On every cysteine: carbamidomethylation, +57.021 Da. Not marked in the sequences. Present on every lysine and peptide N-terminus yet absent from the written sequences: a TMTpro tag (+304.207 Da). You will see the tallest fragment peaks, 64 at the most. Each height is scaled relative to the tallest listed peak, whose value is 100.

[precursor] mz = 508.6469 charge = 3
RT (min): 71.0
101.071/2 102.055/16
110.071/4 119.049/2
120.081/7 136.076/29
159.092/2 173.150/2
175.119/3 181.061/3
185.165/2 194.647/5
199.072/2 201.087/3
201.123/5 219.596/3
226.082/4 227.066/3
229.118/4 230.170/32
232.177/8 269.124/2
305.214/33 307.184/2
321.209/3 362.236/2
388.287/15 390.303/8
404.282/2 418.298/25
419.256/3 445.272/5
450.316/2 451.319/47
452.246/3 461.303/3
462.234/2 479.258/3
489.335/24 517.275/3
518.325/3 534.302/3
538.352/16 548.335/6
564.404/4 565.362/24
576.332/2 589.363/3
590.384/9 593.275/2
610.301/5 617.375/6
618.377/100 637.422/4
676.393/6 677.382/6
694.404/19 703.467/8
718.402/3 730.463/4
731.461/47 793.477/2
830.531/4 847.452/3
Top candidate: IAELVENK 0.99
Mods: only the fixed ones
Mass error: -1.8 ppm
Explained intensity: 65%
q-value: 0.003
Measured neutral mass: 1522.919 Da
Peak annotations:
102.06  immonium E
201.09  AE internal
201.12  VE-CO internal
229.12  VE internal
305.21  cleaved tag
390.30  a1+
418.30  b1+
445.27  y5-NH3++
451.32  y1+
489.34  b2+
548.34  y2-NH3+
565.36  y2+
590.38  a3+
618.38  b3+
676.39  y3-H2O+
677.38  y3-NH3+
694.40  y3+
703.47  a4+
731.46  b4+
793.48  y4+
830.53  b5+

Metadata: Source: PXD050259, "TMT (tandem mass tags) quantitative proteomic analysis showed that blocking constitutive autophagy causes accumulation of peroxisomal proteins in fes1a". This one is from Arabidopsis thaliana. Experimental condition: material: seedlings; medium: MS solid medium. The digesting enzyme was trypsin. MS2 spectra: HCD, acquired on Q Exactive HF.